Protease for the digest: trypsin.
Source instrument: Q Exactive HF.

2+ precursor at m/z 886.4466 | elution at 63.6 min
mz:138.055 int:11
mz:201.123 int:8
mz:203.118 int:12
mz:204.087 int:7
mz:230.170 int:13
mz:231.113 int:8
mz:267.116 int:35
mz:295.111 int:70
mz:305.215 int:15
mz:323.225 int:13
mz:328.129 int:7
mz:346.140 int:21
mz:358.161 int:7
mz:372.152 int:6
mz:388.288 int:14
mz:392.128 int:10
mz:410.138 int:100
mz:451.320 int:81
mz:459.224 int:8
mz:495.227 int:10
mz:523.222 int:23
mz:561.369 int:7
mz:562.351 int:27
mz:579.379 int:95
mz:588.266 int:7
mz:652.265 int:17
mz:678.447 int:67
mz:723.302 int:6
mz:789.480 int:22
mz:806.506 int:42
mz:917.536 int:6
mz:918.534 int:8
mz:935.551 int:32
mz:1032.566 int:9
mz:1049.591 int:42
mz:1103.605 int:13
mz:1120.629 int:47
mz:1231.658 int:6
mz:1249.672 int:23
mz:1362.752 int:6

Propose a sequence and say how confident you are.
M(+15.99)FDLEANEQVQK(+304.21)
Reliability: near certain
Alternative assignments: n/a

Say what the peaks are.
mz,ion
451.320,y1
579.379,y2
678.447,y3
806.506,y4
935.551,y5
1049.591,y6
1120.629,y7
1249.672,y8
1362.752,y9
295.111,b2
410.138,b3
523.222,b4
652.265,b5
723.302,b6
561.369,y2-H2O
562.351,y2-NH3
789.480,y4-NH3
917.536,y5-H2O
1032.566,y6-NH3
1103.605,y7-NH3
1231.658,y8-H2O
231.113,b2-CH4SO
346.140,b3-CH4SO
392.128,b3-H2O
459.224,b4-CH4SO
588.266,b5-CH4SO
267.116,a2
495.227,a4
358.161,DLE internal
372.152,NEQ internal
305.215,tag ion

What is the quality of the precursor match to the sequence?
That is an error of +0.2 ppm, since the calculated m/z is 886.4464.